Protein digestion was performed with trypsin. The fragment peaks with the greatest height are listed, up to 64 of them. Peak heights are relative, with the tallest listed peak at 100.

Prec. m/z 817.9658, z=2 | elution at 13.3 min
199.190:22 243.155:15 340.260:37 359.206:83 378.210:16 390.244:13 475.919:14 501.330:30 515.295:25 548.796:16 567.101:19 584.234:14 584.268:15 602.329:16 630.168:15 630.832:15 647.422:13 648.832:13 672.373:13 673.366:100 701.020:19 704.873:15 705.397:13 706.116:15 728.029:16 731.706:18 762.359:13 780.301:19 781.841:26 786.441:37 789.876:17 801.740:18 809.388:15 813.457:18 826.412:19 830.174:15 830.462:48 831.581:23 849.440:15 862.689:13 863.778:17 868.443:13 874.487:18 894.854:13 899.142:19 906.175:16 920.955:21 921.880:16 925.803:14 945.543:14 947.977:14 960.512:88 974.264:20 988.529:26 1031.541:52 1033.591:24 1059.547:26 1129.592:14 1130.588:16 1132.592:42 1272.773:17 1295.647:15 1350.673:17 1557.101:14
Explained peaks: 359.206 y3 +PSR | 515.295 y5 +GV | 602.329 y6 +S | 673.366 y7 +A | 786.441 y8 +L | 960.512 y10 +SS | 1031.541 y11 +A | 1132.592 y12 +T | 1295.647 y13 +Y | 704.873 y14^2 +I | 340.260 b3 +LLI | 1033.591 b10
Peptide matches:
#1 LLIYTASSLASGVPSR 99%
Mods: none
Molecular formula: C73H123N19O23
Precursor error: +8.0 ppm
Bond coverage: 10 of 15
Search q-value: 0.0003